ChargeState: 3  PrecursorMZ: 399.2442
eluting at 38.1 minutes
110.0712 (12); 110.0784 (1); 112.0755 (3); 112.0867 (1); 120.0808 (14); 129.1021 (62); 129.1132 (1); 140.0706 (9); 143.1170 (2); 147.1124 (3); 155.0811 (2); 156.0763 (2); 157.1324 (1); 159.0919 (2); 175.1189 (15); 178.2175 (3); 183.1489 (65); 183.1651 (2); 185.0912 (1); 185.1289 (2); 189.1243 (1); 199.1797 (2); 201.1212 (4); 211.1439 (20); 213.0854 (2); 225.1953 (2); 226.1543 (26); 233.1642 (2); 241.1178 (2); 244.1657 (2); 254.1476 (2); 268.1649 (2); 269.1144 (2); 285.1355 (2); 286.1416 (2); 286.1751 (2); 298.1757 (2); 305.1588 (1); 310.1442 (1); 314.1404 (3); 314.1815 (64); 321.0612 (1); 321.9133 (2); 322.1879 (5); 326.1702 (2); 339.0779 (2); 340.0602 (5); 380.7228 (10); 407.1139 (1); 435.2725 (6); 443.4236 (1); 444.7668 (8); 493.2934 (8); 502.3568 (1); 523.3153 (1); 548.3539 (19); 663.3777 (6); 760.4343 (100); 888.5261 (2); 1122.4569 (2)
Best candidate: PIPKPDLIFR, probability 0.99
Precursor error: -1.4 ppm; Intensity explained: 59%; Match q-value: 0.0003; Stretches of unproven order: P1-I2
Fragment ions: 112.0867 [Imm-R-NH3] | 120.0808 [Imm-F] | 129.1132 [Imm-R] | 175.1189 [y1] | 183.1489 [a2] | 185.0912 [int(PD-CO)] | 211.1439 [b2] | 213.0854 [int(PD)] | 226.1543 [int(PK)] | 305.1588 [y2-NH3] | 322.1879 [y2] | 326.1702 [int(PDL)] | 380.7228 [y6++] | 435.2725 [y3] | 444.7668 [y7++] | 493.2934 [y8++] | 548.3539 [y4] | 663.3777 [y5] | 760.4343 [y6] | 888.5261 [y7]

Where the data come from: Experimental condition: run type: standard; material: synthetic tryptic peptide pool. Data were collected with HCD fragmentation on Orbitrap Fusion ETD. These are synthetic peptides, not a digest.